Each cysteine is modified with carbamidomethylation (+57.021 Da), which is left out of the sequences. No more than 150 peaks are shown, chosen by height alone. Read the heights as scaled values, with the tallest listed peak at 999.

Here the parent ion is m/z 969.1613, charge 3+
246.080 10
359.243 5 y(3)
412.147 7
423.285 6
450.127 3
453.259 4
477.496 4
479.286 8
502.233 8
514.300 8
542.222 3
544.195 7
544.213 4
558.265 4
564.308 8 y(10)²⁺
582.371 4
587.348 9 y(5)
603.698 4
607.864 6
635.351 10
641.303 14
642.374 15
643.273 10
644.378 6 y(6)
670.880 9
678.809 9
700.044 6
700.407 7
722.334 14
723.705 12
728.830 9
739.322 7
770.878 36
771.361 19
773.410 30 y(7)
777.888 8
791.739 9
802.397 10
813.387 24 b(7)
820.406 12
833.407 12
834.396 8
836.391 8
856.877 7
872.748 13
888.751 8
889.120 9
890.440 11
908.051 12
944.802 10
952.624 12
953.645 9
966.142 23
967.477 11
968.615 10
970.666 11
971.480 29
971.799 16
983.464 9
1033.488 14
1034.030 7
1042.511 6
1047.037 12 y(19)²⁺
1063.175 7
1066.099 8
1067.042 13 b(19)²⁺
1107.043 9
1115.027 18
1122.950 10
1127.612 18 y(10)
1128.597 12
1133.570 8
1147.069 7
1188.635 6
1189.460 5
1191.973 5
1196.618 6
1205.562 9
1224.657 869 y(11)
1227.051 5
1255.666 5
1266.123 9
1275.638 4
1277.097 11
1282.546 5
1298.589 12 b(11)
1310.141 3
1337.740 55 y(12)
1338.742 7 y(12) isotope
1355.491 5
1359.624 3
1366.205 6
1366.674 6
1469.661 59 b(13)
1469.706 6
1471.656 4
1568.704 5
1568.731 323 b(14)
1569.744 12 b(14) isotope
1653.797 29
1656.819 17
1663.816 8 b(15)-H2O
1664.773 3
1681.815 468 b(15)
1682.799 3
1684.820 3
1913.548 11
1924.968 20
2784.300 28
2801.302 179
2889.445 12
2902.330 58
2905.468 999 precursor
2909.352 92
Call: AHYDVQVIDEQGNVLPPGK[Lactyl]EGDIAIR (tentative, 40%)
Neutral mass: 2904.462 Da

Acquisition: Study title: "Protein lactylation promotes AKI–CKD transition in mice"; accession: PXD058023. Species sampled: Mus musculus. Experimental condition: material: kidney. Cleavage enzyme: trypsin. Recorded on timsTOF Pro. Multiply charged fragments may be listed at their singly charged m/z, since the data were charge-deconvoluted.